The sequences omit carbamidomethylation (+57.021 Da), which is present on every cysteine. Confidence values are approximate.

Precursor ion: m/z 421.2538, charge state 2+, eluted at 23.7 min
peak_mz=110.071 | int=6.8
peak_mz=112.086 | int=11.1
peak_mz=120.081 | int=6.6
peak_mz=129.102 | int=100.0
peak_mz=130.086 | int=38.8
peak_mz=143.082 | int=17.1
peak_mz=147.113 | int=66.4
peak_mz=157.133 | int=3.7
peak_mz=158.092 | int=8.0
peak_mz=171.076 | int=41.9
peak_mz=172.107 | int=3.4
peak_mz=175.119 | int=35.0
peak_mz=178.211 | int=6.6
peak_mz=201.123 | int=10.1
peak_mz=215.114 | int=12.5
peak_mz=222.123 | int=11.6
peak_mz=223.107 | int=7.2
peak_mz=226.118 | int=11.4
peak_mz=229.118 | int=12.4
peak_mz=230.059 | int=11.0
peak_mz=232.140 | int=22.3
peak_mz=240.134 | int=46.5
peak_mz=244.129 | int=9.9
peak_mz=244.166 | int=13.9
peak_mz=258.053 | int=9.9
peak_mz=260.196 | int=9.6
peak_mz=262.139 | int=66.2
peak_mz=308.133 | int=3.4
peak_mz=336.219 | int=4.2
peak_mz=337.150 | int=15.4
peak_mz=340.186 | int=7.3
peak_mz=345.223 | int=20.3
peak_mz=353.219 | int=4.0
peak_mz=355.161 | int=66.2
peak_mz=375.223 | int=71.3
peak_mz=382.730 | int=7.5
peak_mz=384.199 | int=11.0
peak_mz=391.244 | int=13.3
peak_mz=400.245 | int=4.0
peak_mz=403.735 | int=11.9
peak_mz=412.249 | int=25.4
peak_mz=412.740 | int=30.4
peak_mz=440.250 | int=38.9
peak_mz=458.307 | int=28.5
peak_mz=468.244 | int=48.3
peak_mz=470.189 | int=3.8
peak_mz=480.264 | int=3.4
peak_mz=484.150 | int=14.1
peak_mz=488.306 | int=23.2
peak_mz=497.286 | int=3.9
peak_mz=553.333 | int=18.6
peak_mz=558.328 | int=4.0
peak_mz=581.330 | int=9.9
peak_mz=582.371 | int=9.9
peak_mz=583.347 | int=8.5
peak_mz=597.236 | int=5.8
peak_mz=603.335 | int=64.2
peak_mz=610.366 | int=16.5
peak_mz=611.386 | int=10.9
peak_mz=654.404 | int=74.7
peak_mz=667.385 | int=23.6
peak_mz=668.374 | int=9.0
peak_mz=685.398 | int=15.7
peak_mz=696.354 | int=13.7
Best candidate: [+42.0106]-QGRLLGR
P(correct): 85%
Could also be: none of these (prob. 15%)
Modified residues: acetylation on the N-terminus
Chemical formula: C35H64N14O10
Error: +0.1 ppm
Explained intensity: 29%
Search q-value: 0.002
Fragment assignments: y1 (175.12); y2 (232.14); y3 (345.22); y4 (458.31); y6++ (336.22); b1 (171.08); b3 (384.20); b4 (497.29); b5 (610.37); b6 (667.39); y1-NH3 (158.09); y2-NH3 (215.11); y6-NH3 (654.40); a1 (143.08); a5 (582.37); parent-H2O++ (412.25); parent-NH3++ (412.74); imm R-NH3 (112.09)

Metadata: Experimental condition: run type: standard; material: synthetic tryptic peptide pool. Peptides were fragmented with HCD and the spectra were recorded on Orbitrap Fusion ETD. These are synthetic peptides, not a digest.